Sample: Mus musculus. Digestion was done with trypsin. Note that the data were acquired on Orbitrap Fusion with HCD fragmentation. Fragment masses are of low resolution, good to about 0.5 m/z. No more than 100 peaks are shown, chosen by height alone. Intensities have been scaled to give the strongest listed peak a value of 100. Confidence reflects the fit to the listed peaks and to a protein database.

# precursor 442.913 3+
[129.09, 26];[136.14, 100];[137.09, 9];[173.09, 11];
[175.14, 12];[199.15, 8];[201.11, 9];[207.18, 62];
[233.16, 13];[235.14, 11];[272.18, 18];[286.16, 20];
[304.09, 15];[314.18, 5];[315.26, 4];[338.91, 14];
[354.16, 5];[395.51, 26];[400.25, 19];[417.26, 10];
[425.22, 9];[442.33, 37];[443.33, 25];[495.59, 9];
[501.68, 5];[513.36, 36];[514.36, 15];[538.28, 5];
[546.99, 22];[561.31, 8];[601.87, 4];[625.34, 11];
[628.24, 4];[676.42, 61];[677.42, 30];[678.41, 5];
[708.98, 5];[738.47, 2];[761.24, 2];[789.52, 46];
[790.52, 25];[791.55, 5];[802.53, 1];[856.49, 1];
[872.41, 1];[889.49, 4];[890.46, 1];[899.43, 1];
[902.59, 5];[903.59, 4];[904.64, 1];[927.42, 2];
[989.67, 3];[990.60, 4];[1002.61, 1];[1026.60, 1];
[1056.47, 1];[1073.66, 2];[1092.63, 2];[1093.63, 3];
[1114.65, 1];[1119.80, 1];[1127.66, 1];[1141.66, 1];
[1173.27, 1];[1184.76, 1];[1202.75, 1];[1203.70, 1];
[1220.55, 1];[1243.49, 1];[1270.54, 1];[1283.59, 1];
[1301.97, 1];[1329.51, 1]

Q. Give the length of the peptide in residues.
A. Residues: 11.

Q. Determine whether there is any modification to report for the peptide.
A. No modification to report.

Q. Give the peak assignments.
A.
y1 +R: 175.14
y2 +P: 272.18
y3 +K: 400.25
y3++: 201.11
y4 +L: 513.36
y5 +Y: 676.42
y5++: 338.91
y6 +L: 789.52
y6++: 395.51
y7 +I: 902.59
y8 +S: 989.67
y8++: 495.59
y9 +C: 1092.63
y9++: 546.99
y10++ +Y: 628.24
b2 +AY: 235.14
b4 +CS: 425.22
b5 +I: 538.28
b8 +LYL: 927.42
a2: 207.18
imm. Y: 136.14
y4 isotope: 514.36
y5 isotope: 677.42
y6 isotope: 790.52

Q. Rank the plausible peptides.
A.
#1 AYCSILYLKPR - 99%

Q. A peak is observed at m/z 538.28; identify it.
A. The signal at m/z 538.28 corresponds to b5, namely the first 5 residues (AYCSI), charge 1+.

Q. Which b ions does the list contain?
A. b2, b4, b5 and b8.

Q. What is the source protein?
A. MORC family CW-type zinc finger protein 3 (Morc3, F7BJB9), residues 253 to 263.